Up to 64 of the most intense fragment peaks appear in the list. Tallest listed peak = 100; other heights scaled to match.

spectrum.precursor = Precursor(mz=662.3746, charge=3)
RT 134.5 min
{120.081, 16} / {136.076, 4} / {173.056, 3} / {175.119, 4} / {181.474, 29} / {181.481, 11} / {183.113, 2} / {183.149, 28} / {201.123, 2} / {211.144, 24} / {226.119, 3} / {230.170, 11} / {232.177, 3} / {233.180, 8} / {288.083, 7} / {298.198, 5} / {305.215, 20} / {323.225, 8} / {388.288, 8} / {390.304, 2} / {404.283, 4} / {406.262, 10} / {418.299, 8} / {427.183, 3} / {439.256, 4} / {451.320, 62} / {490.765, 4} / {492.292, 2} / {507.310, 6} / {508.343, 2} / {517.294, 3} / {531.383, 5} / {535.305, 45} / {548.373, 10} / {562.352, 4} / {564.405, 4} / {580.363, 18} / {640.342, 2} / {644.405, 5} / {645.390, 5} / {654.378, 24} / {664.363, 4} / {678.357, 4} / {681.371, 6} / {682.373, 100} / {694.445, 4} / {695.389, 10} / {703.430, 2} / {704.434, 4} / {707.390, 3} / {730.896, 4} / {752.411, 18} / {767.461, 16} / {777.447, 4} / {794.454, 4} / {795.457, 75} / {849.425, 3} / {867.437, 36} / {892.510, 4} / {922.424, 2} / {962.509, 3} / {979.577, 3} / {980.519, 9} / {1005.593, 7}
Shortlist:
#1 [TMTpro]-TEFIPLLDGDEK[TMTpro], almost certain, 99%
Mods: a TMTpro tag on the N-terminus and a TMTpro tag on K12
Precursor error: +0.3 ppm
Matched intensity: 76%
Backbone bonds with an ion: 11 of 11
Protein: Microtubule-associated protein 4 (Map4, P27546)
Neutral mass: 1984.102 Da
Annotated peaks:
- 120.081: immonium F
- 173.056: int. DG
- 183.149: int. IP-CO
- 211.144: int. IP
- 288.083: int. DGD
- 305.215: whole tag
- 406.262: b1
- 439.256: int. PLLD
- 451.320: y1
- 490.765: y6^2
- 507.310: a2
- 517.294: b2-H2O
- 535.305: b2
- 562.352: y2-H2O
- 580.363: y2
- 654.378: a3
- 664.363: b3-H2O
- 678.357: y3-NH3
- 682.373: b3
- 695.389: y3
- 752.411: y4
- 767.461: a4
- 777.447: b4-H2O
- 795.457: b4
- 849.425: y5-H2O
- 867.437: y5
- 892.510: b5
- 962.509: y6-H2O
- 980.519: y6
- 1005.593: b6

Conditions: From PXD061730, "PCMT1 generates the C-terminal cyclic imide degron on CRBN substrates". Organisms in this study: Homo sapiens and Mus musculus. Sample conditions: run type: fraction series; material: hippocampus; tmt channels: wild type and Crbn knockout mice (4 each); fraction: 4. For digestion, trypsin was used. Instrument used: Orbitrap Eclipse. Fragmentation used: HCD.